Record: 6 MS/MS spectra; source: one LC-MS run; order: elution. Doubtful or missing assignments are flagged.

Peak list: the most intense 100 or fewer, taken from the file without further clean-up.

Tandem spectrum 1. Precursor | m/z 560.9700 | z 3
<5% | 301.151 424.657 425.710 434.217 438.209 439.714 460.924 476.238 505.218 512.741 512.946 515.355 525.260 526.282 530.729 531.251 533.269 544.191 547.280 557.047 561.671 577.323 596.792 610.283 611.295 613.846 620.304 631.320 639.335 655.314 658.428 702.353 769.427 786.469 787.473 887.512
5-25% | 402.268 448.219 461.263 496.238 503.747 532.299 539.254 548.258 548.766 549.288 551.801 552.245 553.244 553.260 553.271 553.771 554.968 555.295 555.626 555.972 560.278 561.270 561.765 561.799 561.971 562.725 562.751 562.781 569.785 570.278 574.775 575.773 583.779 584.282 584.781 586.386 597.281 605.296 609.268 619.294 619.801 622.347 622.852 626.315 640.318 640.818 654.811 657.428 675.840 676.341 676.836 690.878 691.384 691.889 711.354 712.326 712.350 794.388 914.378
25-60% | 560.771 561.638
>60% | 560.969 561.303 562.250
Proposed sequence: SGGVHGNKGTEAAIAAIK [confident, 99%]
Precursor mass error: -4.3 ppm
Ions assigned:
m/z 402.27: y4
m/z 515.36: y5
m/z 586.39: y6
m/z 657.43: y7
m/z 786.47: y8
m/z 887.51: y9
m/z 622.35: y13^2
m/z 690.88: y14^2
m/z 301.15: b4
m/z 438.21: b5
m/z 609.27: b7
m/z 794.39: b9
m/z 448.22: b10^2
m/z 512.74: b11^2
m/z 548.26: b12^2
m/z 583.78: b13^2
m/z 640.32: b14^2
m/z 675.84: b15^2
m/z 711.35: b16^2
m/z 769.43: y8-17
m/z 613.85: y13-17^2
m/z 439.71: b10-17^2
m/z 539.25: b12-18^2
m/z 574.78: b13-18^2
m/z 631.32: b14-18^2
m/z 702.35: b16-18^2
m/z 554.97: parent-18^3
m/z 555.30: parent-17^3
m/z 560.97: parent^3
m/z 555.63: parent-17^3 iso1
m/z 561.30: parent^3 iso1
m/z 561.64: parent^3 iso2
m/z 584.28: b13^2 iso1
m/z 584.78: b13^2 iso2
m/z 622.85: y13^2 iso1
m/z 640.82: b14^2 iso1
m/z 658.43: y7 iso1
m/z 676.34: b15^2 iso1
m/z 676.84: b15^2 iso2
m/z 691.38: y14^2 iso1
m/z 691.89: y14^2 iso2
m/z 787.47: y8 iso1

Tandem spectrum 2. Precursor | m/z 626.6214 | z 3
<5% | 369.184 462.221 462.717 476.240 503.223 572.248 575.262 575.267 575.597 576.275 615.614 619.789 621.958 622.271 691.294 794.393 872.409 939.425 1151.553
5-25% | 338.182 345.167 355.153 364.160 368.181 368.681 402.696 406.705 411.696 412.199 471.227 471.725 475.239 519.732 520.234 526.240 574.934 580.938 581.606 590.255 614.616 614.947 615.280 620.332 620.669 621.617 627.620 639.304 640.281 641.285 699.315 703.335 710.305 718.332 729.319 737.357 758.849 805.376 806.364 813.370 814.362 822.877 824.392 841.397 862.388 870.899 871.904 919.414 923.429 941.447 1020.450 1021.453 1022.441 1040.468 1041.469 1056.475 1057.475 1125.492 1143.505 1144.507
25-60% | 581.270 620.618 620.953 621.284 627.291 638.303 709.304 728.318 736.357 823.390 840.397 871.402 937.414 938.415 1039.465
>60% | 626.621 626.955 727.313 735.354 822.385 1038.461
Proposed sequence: HPQYNSITDSPYHYR [confident, 99%]
Precursor mass error: -3.7 ppm
Ions assigned:
m/z 338.18: y2
m/z 475.24: y3
m/z 638.30: y4
m/z 735.35: y5
m/z 368.18: y5^2
m/z 822.39: y6
m/z 411.70: y6^2
m/z 937.41: y7
m/z 1038.46: y8
m/z 519.73: y8^2
m/z 1151.55: y9
m/z 619.79: y10^2
m/z 870.90: y14^2
m/z 580.94: y14^3
m/z 526.24: b4
m/z 640.28: b5
m/z 727.31: b6
m/z 364.16: b6^2
m/z 840.40: b7
m/z 941.45: b8
m/z 471.23: b8^2
m/z 1056.48: b9
m/z 1143.51: b10
m/z 572.25: b10^2
m/z 718.33: y5-17
m/z 402.70: y6-18^2
m/z 919.41: y7-18
m/z 1020.45: y8-18
m/z 813.37: y13-18^2
m/z 862.39: y14-17^2
m/z 345.17: b3-18
m/z 622.27: b5-18
m/z 709.30: b6-18
m/z 355.15: b6-18^2
m/z 923.43: b8-18
m/z 462.22: b8-18^2
m/z 462.72: b8-17^2
m/z 1125.49: b10-18
m/z 699.32: a6
m/z 620.62: parent-18^3
m/z 620.95: parent-17^3
m/z 626.62: parent^3
m/z 939.43: parent^2
m/z 503.22: int. PQYN
m/z 590.26: int. PQYNS
m/z 703.34: int. PQYNSI
m/z 368.68: y5^2 iso1
m/z 369.18: y5^2 iso2
m/z 412.20: y6^2 iso1
m/z 471.73: b8^2 iso1
m/z 476.24: y3 iso1
m/z 520.23: y8^2 iso1
m/z 581.27: y14^3 iso1
m/z 581.61: y14^3 iso2
m/z 621.28: parent-17^3 iso1
m/z 621.62: parent-17^3 iso2
m/z 626.96: parent^3 iso1
m/z 627.29: parent^3 iso2
m/z 627.62: parent^3 iso3
m/z 639.30: y4 iso1
m/z 641.29: b5 iso1
m/z 710.31: b6-18 iso1
m/z 728.32: b6 iso1
m/z 729.32: b6 iso2
m/z 736.36: y5 iso1
m/z 737.36: y5 iso2
m/z 823.39: y6 iso1
m/z 824.39: y6 iso2
m/z 841.40: b7 iso1
m/z 871.40: y14^2 iso1
m/z 871.90: y14^2 iso2
m/z 872.41: y14^2 iso3
m/z 938.42: y7 iso1
m/z 1021.45: y8-18 iso1
m/z 1039.47: y8 iso1
m/z 1040.47: y8 iso2
m/z 1041.47: y8 iso3
m/z 1057.48: b9 iso1
m/z 1144.51: b10 iso1

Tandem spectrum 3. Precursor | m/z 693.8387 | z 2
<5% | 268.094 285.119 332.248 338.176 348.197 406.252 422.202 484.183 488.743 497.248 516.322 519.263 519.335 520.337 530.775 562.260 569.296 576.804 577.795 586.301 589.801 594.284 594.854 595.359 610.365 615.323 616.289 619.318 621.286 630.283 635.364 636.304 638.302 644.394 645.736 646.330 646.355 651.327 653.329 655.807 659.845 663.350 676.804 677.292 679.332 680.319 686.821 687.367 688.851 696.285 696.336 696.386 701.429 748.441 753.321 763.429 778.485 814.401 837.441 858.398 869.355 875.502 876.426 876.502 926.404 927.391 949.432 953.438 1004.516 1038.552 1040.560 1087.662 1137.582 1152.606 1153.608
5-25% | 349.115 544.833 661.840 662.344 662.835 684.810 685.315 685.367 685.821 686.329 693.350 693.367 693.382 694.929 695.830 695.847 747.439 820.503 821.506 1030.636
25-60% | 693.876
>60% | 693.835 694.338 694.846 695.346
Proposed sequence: SM[Oxidation]NYQLDLMKK [probable, 90%]
Precursor mass error: -3.9 ppm
Ions assigned:
m/z 406.25: y3
m/z 519.34: y4
m/z 747.44: y6
m/z 875.50: y7
m/z 1038.55: y8
m/z 1152.61: y9
m/z 576.80: y9^2
m/z 349.12: b3
m/z 753.32: b6
m/z 285.12: b3-64
m/z 661.84: parent-64^2
m/z 693.84: parent^2
m/z 662.34: parent-64^2 iso1
m/z 694.34: parent^2 iso1
m/z 748.44: y6 iso1
m/z 876.50: y7 iso1
m/z 1153.61: y9 iso1

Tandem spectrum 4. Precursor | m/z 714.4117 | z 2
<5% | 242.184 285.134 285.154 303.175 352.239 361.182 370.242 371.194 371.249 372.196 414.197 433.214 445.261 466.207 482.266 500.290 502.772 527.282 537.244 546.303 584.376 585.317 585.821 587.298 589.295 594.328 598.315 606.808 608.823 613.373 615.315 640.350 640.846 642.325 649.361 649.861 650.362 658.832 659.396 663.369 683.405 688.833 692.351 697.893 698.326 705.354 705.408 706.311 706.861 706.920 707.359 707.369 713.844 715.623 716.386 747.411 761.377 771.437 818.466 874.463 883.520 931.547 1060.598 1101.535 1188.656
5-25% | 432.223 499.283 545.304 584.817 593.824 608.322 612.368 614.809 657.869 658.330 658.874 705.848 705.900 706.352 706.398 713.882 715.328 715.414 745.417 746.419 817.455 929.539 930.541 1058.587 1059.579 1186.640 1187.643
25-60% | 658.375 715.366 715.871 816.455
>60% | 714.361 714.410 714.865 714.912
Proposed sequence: IKQEIASIIEQR [confident, 99%]
Precursor mass error: -3.9 ppm
Ions assigned:
m/z 303.18: y2
m/z 432.22: y3
m/z 545.30: y4
m/z 658.38: y5
m/z 745.42: y6
m/z 816.46: y7
m/z 929.54: y8
m/z 1058.59: y9
m/z 1186.64: y10
m/z 593.82: y10^2
m/z 657.87: y11^2
m/z 242.18: b2
m/z 370.24: b3
m/z 499.28: b4
m/z 612.37: b5
m/z 683.41: b6
m/z 883.52: b8
m/z 527.28: y4-18
m/z 584.82: y10-18^2
m/z 649.36: y11-17^2
m/z 352.24: b3-18
m/z 482.27: b4-17
m/z 584.38: a5
m/z 705.41: parent-18^2
m/z 705.90: parent-17^2
m/z 714.41: parent^2
m/z 371.25: b3 iso1
m/z 500.29: b4 iso1
m/z 546.30: y4 iso1
m/z 585.32: y10-18^2 iso1
m/z 585.82: y10-18^2 iso2
m/z 594.33: y10^2 iso1
m/z 613.37: b5 iso1
m/z 649.86: y11-17^2 iso1
m/z 650.36: y11-17^2 iso2
m/z 706.40: parent-17^2 iso1
m/z 714.91: parent^2 iso1
m/z 715.41: parent^2 iso2
m/z 746.42: y6 iso1
m/z 817.46: y7 iso1
m/z 818.47: y7 iso2
m/z 930.54: y8 iso1
m/z 931.55: y8 iso2
m/z 1187.64: y10 iso1
m/z 1188.66: y10 iso2

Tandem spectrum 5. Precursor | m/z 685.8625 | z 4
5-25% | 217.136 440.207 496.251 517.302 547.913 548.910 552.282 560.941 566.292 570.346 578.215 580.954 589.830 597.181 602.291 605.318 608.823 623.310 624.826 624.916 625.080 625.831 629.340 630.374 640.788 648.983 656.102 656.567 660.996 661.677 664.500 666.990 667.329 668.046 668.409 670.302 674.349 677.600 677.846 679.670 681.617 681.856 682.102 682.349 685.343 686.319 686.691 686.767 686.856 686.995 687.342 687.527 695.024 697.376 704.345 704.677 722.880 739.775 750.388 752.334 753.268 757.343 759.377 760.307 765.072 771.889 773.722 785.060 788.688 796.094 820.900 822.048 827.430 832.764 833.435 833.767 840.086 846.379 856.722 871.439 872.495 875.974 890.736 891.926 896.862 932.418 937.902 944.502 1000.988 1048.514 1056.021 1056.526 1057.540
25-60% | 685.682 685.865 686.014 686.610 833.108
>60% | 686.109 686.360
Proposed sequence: MIHDKIDHLIMHQQQELIEIQK [confident, 99%]
Precursor mass error: +0.3 ppm
Ions assigned:
m/z 517.30: y4
m/z 630.37: y5
m/z 872.50: y7
m/z 697.38: y11^2
m/z 875.97: y14^2
m/z 944.50: y15^2
m/z 832.76: y20^3
m/z 624.83: y20^4
m/z 552.28: b9^2
m/z 608.82: b10^2
m/z 674.35: b11^2
m/z 580.95: b14^3
m/z 1056.02: b17^2
m/z 704.35: b17^3
m/z 785.06: b19^3
m/z 217.14: a2
m/z 625.08: y20^4 iso1
m/z 704.68: b17^3 iso1
m/z 1056.53: b17^2 iso1

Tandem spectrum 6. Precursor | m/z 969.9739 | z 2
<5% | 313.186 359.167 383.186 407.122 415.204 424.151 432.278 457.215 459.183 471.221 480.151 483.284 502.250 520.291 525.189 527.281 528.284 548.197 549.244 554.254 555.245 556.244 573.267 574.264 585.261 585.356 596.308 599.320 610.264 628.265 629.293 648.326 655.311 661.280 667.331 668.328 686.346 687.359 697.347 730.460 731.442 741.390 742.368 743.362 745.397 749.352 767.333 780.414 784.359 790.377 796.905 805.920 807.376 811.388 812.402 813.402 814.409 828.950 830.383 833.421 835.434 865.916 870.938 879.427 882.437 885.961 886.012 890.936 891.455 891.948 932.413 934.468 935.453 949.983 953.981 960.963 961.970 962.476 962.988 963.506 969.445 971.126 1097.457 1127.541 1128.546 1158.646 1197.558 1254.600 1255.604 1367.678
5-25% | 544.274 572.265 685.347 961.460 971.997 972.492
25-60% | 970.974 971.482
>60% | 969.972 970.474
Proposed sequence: YYVNIKEENTYFEVK [possible, 45%] / ASNGQIIGASEVYESVSAR at M+1 [unlikely, 10%]
More than one sequence is compatible with the scan.
Ions assigned under the best match:
m/z 685.35: y5
m/z 1254.60: b10
m/z 882.44: y7-18
m/z 879.43: y14-18^2
m/z 960.96: parent-18^2
m/z 961.46: parent-17^2
m/z 969.97: parent^2
m/z 686.35: y5 iso1
m/z 961.97: parent-17^2 iso1
m/z 962.48: parent-17^2 iso2
m/z 970.47: parent^2 iso1
m/z 970.97: parent^2 iso2
m/z 971.48: parent^2 iso3
m/z 1255.60: b10 iso1

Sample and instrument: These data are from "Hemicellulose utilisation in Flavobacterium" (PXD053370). The analysed material came from Flavobacterium sp. F52. Experimental condition: strain: DSM2064 (UW101); material: whole cells; medium: minimal A medium with xyloglucan. The sample was digested using trypsin. Spectra from Orbitrap Fusion.